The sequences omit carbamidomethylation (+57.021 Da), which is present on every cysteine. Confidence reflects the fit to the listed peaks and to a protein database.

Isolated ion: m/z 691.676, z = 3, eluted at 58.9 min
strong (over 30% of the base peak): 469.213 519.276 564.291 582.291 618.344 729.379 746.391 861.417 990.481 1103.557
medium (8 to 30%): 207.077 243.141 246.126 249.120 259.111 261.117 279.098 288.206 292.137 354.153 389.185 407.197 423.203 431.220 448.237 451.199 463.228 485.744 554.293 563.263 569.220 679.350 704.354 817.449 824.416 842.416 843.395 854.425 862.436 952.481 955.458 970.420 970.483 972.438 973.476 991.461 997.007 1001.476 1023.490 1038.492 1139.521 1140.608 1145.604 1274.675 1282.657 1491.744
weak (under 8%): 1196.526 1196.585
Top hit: ETTHIPYQLEDQVACLR, probability 0.99
Elemental formula: C89H141N25O30S
Calculated monoisotopic mass: 2071.9997 Da
Matched intensity: 60%
Bond coverage: 12 of 16
Fragment matches: 288.206 (y2), 448.237 (y3), 519.276 (y4), 618.344 (y5), 746.391 (y6), 861.417 (y7), 431.220 (y7++), 990.481 (y8), 1103.557 (y9), 1491.744 (y12), 469.213 (b4), 582.291 (b5), 679.350 (b6), 842.416 (b7), 970.483 (b8), 485.744 (b8++), 729.379 (y6-NH3), 862.436 (y14-H2O++), 451.199 (b4-H2O), 564.291 (b5-H2O), 824.416 (b7-H2O), 389.185 (int PYQ)

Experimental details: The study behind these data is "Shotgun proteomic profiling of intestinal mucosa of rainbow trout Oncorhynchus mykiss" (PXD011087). The sample comes from Oncorhynchus mykiss. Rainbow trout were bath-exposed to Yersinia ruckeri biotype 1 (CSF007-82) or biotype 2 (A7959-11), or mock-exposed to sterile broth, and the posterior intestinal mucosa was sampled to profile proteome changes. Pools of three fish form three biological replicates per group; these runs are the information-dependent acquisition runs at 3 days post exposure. Sample conditions: material: posterior intestinal mucosa; treatment: mock exposure (sterile tryptic soya broth); time: 3 days post exposure; extract: FASP tryptic digest. The proteins had been digested by trypsin. Analysis was carried out on TripleTOF 5600.